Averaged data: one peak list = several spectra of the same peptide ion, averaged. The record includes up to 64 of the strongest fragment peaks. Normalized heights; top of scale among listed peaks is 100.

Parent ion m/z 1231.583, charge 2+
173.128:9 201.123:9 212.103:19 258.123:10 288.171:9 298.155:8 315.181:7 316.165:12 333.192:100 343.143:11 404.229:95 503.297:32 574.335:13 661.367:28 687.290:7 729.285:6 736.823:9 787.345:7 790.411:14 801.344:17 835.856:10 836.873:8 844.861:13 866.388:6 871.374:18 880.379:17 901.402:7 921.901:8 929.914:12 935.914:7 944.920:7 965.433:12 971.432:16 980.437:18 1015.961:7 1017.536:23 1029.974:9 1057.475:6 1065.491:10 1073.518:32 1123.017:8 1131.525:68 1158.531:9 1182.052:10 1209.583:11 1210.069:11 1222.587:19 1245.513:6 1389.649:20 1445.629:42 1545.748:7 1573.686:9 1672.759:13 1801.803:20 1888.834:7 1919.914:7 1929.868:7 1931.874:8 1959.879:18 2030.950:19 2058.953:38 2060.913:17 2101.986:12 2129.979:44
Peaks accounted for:
173.128 → a2
201.123 → b2
212.103 → internal PN
258.123 → internal AW
315.181 → y2-H2O
316.165 → y2-NH3
333.192 → y2
343.143 → internal PNM
404.229 → y3
503.297 → y4
574.335 → y5
661.367 → y6
729.285 → internal PC[Carbamidomethyl]DQVE
787.345 → b13++
790.411 → y7
901.402 → b15++
935.914 → b16-H2O++
944.920 → b16++
971.432 → b17-H2O++
980.437 → b17++
1017.536 → y9
1029.974 → b18++
1065.491 → b19++
1073.518 → b9
1123.017 → y19-NH3++
1131.525 → y19++
1158.531 → b20++
1182.052 → y20++
1222.587 → precursor-H2O++
1389.649 → y12
1445.629 → b12
1545.748 → y13
1573.686 → b13
1672.759 → b14
1801.803 → b15
1888.834 → b16
1919.914 → y16
1931.874 → a17
1959.879 → b17
2030.950 → a18
2058.953 → b18
2101.986 → a19
2129.979 → b19
Peptide call: VTPNMSTWRPC[Carbamidomethyl]DQVESAVAWK
Confidence in the match: 99%
PTMs: carbamidomethylation on C11
Molecular formula: C107H164N30O33S2
Calculated mass: 2461.1519 Da
Bonds covered: 14 of 20
Protein match: Transketolase 1 (tktA, P27302)
Taxon: Escherichia coli
Order not shown by the fragments: P3-M5, S6-W8, P10-D12

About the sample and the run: The analysed material came from Escherichia coli. MS/MS fragmentation: HCD.